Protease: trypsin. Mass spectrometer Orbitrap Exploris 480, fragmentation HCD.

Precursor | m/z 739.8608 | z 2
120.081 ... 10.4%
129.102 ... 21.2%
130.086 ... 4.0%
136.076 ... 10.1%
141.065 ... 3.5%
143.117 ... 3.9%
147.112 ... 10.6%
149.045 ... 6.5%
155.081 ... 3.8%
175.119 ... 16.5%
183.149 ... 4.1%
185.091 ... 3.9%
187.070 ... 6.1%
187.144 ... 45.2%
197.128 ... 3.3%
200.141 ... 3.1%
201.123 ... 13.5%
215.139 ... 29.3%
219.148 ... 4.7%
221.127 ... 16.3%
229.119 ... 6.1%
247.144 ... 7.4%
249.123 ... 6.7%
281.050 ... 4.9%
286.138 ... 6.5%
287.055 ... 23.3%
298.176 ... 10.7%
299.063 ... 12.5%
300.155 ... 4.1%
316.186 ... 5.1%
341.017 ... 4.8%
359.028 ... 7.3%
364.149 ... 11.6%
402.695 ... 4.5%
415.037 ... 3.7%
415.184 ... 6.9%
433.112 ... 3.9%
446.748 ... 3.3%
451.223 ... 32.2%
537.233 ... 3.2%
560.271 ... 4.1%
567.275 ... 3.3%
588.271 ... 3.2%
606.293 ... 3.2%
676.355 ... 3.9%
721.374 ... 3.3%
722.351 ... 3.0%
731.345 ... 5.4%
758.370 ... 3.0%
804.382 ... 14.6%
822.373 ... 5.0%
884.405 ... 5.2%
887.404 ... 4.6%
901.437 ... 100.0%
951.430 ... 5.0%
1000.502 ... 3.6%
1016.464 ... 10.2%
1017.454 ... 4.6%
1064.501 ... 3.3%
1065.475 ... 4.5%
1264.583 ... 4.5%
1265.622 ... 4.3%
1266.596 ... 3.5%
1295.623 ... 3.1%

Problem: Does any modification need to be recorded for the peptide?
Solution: No.

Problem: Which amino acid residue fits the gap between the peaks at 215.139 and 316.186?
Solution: A gap of 101.047 fits threonine (T), residue mass 101.048.

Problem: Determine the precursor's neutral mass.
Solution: It comes to 1477.707 Da, via (m/z − 1.00728) × 2.

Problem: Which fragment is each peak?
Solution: 175.119 y1 +R, 804.382 y7, 402.695 y7++, 901.437 y8 +P, 451.223 y8++, 1016.464 y9 +D, 1264.583 y11 +TF, 215.139 b2 +TL, 316.186 b3 +T, 588.271 y5-H2O, 884.405 y8-NH3, 197.128 b2-H2O, 298.176 b3-H2O, 560.271 b5-H2O, 187.144 a2, 731.345 precursor-NH3++, 221.127 internal TF-CO, 249.123 internal TF, 300.155 internal PTT, 364.149 internal TFD, 120.081 immonium F

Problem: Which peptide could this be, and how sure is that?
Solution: TLTFDPPTTNSER
ID confidence: confident, 99%

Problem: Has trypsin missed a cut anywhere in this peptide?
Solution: No.

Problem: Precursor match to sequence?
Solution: Since the calculated m/z is 739.8597, the error works out to +1.5 ppm.

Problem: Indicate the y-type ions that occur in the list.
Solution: y1, y7, y8, y9 and y11.

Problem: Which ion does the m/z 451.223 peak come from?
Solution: For m/z 451.223, the assignment is y8++: the last 8 residues (PPTTNSER), charge 2+.